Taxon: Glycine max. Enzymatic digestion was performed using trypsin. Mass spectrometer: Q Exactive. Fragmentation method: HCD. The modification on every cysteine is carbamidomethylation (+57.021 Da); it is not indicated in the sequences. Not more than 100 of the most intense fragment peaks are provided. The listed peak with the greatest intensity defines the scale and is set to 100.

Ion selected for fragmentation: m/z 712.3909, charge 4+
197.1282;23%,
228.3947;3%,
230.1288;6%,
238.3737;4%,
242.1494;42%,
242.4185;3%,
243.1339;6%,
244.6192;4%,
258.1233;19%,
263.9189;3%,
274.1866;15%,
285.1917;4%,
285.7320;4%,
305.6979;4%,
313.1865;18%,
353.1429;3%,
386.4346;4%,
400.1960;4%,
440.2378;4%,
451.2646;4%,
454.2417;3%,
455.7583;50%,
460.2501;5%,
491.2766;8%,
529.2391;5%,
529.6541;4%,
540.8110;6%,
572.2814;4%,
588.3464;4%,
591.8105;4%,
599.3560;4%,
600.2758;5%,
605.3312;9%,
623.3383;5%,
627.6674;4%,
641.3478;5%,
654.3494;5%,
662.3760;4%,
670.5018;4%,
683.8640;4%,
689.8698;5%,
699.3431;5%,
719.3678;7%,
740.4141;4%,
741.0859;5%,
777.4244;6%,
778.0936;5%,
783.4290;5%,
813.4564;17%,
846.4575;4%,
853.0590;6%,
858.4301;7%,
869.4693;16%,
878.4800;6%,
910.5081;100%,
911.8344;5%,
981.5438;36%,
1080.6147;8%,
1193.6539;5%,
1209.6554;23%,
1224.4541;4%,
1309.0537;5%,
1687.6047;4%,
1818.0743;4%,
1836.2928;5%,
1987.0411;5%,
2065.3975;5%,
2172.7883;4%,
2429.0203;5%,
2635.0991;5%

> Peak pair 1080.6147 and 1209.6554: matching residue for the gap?
The separation is 129.0407, consistent with glutamate (E) at residue mass 129.0426.

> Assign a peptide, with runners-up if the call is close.
AAVAWEAGKPLSIETIEVAPPQKGEVR, 0.99

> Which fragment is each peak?
y2 at 274.1866, y4 at 460.2501, y5 at 588.3464, y7 at 813.4564, y8 at 910.5081, y8 2+ at 455.7583, y9 at 981.5438, y9 2+ at 491.2766, y10 at 1080.6147, y10 2+ at 540.8110, y11 at 1209.6554, y11 2+ at 605.3312, y21 3+ at 740.4141, y22 3+ at 783.4290, b3 at 242.1494, b4 at 313.1865, b7 at 699.3431, a4 at 285.1917, int(AW-CO) at 230.1288, int(IE) at 243.1339, int(AW) at 258.1233, int(PPQK) at 451.2646, int(PLSIET) at 641.3478

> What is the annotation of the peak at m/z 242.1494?
Identity of m/z 242.1494: b3 - the first 3 residues (AAV), charge 1+.

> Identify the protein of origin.
alcohol dehydrogenase (LOC100775490, A0A0R4J4U4), residues 12 to 38 (shared; other genes: 2).